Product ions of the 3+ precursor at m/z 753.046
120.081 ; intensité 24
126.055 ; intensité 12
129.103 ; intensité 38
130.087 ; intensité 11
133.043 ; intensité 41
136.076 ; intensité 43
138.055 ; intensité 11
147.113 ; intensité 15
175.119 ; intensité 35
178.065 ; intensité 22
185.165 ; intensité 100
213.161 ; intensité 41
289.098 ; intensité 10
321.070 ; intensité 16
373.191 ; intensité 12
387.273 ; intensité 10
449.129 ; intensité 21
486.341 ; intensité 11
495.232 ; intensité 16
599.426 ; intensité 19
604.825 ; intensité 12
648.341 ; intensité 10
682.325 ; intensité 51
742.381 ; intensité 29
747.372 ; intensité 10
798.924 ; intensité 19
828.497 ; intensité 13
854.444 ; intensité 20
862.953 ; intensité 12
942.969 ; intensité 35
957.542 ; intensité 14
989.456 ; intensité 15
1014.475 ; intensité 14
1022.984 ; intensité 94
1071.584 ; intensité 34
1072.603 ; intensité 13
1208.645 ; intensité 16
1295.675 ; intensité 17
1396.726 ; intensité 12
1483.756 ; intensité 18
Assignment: LVC[Carbamidomethyl]C[Carbamidomethyl]QLSTSHNENDIVLVR
Confidence: 0.99
Other candidates: none found
PTMs: carbamidomethylation on C3 and carbamidomethylation on C4
Matched intensity: 77%
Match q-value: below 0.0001
Taxon: Bombyx mori
Identified fragments: 133.043 imm C(cam) | 175.119 y1 | 185.165 a2 | 213.161 b2 | 289.098 int. C[Carbamidomethyl]Q | 321.070 int. C[Carbamidomethyl]C[Carbamidomethyl] | 373.191 b3 | 387.273 y3 | 449.129 int. C[Carbamidomethyl]C[Carbamidomethyl]Q | 486.341 y4 | 599.426 y5 | 604.825 y10++ | 648.341 y11++ | 682.325 y17+++ | 742.381 y13++ | 747.372 precursor-NH3+++ | 798.924 y14++ | 828.497 y7 | 854.444 y15-NH3++ | 862.953 y15++ | 942.969 y16++ | 957.542 y8 | 1014.475 y17-NH3++ | 1022.984 y17++ | 1071.584 y9 | 1208.645 y10 | 1295.675 y11 | 1396.726 y12 | 1483.756 y13

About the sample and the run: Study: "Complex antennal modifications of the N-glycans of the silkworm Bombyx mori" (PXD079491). The sample was sourced from Bombyx mori. Sample conditions: extract: HILIC glycopeptide enrichment, trypsin in-solution digest. The enzyme used for digestion was trypsin. Fragmentation: HCD; instrument: Q Exactive HF.